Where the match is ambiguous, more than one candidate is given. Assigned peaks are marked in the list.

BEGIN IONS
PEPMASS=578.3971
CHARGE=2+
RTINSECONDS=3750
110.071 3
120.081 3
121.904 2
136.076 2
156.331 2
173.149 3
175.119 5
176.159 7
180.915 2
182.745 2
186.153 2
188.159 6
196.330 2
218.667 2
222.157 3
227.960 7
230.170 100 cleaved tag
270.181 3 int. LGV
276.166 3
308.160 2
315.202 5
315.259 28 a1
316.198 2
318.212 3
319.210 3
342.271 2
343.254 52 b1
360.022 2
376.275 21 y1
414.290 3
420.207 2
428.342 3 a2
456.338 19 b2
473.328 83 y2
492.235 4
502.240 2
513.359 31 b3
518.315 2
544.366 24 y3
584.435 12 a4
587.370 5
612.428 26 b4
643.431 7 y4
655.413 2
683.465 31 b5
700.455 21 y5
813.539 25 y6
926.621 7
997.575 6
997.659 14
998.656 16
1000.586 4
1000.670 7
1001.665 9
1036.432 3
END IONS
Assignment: (+229.16)-ILGVAPK(+229.16)
Est. probability: 99%
Mods: a TMT 6/10/11-plex tag on the N-terminus and a TMT 6/10/11-plex tag on K7 | Molecular formula: C49[13C]8H100N10[15N]2O12 | Backbone bonds with an ion: 6 of 6 | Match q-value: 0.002 | Source protein: ATP synthase subunit alpha, mitochondrial (blw, P35381) | Neutral mass: 1154.780 Da | Stretches of unproven order: none

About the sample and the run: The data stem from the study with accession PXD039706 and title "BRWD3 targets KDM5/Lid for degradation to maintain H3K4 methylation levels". The sample was obtained from Drosophila melanogaster. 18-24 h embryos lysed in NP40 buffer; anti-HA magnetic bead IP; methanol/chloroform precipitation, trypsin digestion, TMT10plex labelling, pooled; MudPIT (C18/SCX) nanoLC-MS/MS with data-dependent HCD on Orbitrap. Cleavage enzyme: trypsin. The peptide ions were fragmented by HCD; the mass spectrometer was Orbitrap Fusion.